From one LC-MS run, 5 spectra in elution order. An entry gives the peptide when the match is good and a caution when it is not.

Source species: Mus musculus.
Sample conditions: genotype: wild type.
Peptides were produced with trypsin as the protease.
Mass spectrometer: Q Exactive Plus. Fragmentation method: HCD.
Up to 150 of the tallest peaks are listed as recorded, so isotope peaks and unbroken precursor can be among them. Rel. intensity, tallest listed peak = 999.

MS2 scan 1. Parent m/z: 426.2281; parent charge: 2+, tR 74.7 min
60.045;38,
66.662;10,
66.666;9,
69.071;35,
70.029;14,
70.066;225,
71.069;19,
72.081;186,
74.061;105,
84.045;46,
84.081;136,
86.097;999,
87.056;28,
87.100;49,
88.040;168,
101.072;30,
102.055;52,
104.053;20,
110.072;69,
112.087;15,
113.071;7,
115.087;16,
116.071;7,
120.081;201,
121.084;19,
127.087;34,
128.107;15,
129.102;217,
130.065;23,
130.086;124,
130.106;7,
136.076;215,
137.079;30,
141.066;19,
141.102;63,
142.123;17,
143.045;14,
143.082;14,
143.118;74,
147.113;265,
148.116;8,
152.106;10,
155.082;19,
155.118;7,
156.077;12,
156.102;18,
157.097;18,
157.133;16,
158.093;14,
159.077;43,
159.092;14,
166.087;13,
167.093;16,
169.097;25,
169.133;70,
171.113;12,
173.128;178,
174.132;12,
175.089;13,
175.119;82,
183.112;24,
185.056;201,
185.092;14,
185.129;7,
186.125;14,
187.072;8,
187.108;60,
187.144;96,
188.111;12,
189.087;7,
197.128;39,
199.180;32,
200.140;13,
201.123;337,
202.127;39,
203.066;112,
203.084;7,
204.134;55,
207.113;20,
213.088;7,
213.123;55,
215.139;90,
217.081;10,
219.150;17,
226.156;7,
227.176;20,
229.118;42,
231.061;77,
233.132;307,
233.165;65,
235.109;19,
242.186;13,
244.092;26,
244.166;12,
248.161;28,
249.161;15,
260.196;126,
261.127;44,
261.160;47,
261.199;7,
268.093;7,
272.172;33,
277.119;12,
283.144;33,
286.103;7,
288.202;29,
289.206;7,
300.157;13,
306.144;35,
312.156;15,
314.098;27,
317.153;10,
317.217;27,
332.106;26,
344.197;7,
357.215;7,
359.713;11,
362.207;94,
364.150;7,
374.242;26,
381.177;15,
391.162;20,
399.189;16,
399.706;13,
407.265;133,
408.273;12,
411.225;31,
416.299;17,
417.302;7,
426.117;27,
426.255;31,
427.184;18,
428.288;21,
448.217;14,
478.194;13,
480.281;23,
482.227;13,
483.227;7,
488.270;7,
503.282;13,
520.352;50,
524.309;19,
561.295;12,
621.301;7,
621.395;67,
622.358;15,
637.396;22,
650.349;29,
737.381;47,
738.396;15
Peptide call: DDTIFIK
ID confidence: likely
Measured neutral mass: 850.442 Da
Assignments: 74.061 is immonium T | 84.081 is immonium K-NH3 | 86.097 is immonium L/I | 87.100 is immonium L/I 13C | 88.040 is a1 | 120.081 is immonium F | 121.084 is immonium F 13C | 129.102 is y1-H2O | 130.086 is y1-NH3 | 130.106 is y1-H2O 13C | 147.113 is y1 | 148.116 is y1 13C | 203.066 is a2 | 231.061 is b2 | 242.186 is y2-H2O | 260.196 is y2 | 261.199 is y2 13C | 314.098 is b3-H2O | 332.106 is b3 | 344.197 is int TIF-H2O | 359.713 is y6-H2O^2 | 362.207 is int TIF | 374.242 is int IFI | 407.265 is y3 | 520.352 is y4 | 621.395 is y5

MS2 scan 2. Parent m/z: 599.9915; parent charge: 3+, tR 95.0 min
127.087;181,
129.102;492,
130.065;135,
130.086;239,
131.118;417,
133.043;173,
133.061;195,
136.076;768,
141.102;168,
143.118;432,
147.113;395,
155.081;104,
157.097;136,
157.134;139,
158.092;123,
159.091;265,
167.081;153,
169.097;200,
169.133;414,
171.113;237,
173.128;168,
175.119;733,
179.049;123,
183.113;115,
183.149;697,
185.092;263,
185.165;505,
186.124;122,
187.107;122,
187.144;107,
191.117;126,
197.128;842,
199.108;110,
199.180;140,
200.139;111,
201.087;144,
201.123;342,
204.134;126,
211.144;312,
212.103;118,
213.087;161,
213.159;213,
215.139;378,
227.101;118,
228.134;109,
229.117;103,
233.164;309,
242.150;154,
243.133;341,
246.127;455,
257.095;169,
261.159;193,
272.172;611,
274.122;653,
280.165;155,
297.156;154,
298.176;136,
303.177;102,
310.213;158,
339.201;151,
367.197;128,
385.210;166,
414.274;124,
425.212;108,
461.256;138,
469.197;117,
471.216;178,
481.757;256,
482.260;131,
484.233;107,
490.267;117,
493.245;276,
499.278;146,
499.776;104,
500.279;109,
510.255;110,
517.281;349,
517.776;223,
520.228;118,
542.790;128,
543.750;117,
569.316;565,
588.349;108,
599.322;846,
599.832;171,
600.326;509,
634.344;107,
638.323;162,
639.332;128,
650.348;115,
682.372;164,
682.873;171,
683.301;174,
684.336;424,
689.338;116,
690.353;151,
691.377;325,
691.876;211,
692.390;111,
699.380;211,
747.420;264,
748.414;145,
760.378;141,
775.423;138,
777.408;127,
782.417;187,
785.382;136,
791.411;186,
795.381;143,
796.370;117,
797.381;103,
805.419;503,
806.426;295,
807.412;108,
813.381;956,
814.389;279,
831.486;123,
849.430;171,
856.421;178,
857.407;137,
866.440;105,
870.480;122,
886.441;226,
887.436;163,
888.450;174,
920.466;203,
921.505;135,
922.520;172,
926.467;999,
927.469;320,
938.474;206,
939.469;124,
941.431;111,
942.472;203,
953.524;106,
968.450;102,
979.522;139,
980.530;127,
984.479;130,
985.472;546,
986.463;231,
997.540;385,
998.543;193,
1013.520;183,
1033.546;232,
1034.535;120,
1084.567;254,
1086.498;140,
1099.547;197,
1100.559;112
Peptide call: no confident match
Measured neutral mass: 1796.953 Da

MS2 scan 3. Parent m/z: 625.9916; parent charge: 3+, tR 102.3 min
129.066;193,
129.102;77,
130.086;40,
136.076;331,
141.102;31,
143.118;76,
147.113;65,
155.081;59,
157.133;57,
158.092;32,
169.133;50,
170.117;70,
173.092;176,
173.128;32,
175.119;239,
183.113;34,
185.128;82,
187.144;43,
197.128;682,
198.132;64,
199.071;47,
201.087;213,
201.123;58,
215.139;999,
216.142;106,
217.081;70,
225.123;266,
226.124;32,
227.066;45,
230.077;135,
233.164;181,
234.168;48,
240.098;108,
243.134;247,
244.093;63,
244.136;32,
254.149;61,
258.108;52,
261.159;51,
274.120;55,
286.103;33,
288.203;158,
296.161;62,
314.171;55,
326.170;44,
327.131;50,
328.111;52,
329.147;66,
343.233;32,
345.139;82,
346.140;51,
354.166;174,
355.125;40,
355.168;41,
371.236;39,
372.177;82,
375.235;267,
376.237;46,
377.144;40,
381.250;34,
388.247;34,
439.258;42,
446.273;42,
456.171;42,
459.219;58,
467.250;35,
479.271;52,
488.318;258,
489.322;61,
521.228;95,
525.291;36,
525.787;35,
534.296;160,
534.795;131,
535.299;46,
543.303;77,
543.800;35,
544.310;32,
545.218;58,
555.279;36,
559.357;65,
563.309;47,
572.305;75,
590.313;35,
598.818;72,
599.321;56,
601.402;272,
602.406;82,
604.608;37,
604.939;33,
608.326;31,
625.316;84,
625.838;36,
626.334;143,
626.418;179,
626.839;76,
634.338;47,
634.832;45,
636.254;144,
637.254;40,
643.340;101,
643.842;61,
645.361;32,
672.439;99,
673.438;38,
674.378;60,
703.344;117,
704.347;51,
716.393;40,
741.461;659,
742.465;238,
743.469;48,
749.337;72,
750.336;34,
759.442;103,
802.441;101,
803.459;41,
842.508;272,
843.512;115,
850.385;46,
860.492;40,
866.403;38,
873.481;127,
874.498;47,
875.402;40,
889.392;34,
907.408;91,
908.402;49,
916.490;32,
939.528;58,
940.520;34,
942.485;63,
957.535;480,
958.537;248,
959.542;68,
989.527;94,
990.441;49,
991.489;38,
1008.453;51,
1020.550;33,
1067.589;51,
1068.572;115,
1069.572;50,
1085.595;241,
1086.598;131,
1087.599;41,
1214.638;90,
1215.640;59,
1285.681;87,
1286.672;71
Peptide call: LEVERDNFAQDLGTLR
ID confidence: very likely
Mods: none
Formula: C80H130N24O28
Calculated mass: 1874.9486 Da
Measured neutral mass: 1874.953 Da
Assignments: 158.092 is y1-NH3 | 175.119 is y1 | 215.139 is a2 | 216.142 is a2 13C | 225.123 is b2-H2O | 226.124 is b2-H2O 13C | 243.134 is b2 | 244.136 is b2 13C | 288.203 is y2 | 371.236 is y3-H2O | 377.144 is int DNF | 446.273 is y4 | 559.357 is y5 | 674.378 is y6 | 802.441 is y7 | 873.481 is y8 | 1020.550 is y9

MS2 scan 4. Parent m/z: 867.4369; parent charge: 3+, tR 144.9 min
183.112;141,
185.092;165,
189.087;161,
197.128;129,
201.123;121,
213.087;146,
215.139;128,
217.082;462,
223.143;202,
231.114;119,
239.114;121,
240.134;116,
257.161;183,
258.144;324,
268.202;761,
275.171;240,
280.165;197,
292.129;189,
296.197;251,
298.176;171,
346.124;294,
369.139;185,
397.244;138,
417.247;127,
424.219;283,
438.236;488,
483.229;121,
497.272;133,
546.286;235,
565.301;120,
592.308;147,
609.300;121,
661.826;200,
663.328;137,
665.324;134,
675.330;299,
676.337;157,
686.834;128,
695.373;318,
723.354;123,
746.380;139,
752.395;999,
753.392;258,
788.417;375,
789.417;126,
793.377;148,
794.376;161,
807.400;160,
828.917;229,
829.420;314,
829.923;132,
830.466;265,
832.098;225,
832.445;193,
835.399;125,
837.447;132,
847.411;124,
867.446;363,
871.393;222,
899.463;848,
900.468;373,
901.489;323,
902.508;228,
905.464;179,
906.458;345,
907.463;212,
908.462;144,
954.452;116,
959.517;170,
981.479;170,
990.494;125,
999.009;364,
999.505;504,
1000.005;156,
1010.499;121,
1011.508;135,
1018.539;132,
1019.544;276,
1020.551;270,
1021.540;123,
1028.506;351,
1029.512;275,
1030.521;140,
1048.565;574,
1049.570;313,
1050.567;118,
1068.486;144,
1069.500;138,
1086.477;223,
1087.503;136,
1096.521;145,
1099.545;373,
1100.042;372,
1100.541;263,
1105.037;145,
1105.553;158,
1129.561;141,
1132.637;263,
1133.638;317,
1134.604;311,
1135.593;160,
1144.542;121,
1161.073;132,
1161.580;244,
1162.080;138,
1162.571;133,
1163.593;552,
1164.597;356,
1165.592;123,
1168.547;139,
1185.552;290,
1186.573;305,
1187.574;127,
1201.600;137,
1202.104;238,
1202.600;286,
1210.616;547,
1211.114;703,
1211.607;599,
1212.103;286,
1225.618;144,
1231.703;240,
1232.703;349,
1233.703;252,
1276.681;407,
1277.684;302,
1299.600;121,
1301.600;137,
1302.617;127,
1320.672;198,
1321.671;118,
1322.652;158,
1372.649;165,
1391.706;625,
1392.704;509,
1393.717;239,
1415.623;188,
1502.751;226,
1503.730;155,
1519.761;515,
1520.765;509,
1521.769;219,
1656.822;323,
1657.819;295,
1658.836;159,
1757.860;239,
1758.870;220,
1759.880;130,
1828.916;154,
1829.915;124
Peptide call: no confident match
Measured neutral mass: 2599.289 Da

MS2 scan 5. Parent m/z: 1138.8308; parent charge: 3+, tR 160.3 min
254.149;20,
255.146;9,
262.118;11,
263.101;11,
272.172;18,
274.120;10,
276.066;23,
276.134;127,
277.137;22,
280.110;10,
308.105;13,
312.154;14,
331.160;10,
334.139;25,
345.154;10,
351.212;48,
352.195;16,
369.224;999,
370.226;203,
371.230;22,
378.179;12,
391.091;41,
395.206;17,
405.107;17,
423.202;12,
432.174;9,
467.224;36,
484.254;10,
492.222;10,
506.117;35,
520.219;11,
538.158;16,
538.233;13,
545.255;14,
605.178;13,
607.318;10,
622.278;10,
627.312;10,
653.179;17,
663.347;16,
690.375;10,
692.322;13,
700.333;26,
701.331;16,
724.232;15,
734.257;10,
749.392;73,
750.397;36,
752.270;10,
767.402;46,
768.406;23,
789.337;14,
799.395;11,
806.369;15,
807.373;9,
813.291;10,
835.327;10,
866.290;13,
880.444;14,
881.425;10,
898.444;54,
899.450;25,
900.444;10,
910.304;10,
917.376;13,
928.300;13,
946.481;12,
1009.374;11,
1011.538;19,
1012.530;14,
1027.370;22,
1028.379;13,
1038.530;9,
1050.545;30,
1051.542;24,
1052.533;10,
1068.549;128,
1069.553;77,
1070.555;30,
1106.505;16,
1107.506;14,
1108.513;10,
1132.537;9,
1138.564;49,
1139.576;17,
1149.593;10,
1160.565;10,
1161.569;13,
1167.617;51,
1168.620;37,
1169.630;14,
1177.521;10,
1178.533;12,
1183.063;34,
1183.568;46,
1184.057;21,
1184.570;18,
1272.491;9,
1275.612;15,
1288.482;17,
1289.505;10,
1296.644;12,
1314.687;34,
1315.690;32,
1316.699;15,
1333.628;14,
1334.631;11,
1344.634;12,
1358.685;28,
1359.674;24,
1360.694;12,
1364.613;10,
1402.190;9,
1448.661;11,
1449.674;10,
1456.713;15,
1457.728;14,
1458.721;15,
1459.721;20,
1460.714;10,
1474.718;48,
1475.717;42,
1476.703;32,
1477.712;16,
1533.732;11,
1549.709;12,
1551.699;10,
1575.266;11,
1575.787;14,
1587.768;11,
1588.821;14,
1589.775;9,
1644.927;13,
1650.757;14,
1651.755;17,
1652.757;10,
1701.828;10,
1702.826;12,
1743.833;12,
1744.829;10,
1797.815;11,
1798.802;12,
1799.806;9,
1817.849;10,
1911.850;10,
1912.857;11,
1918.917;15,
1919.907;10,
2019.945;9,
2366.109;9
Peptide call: unknown
Measured neutral mass: 3413.471 Da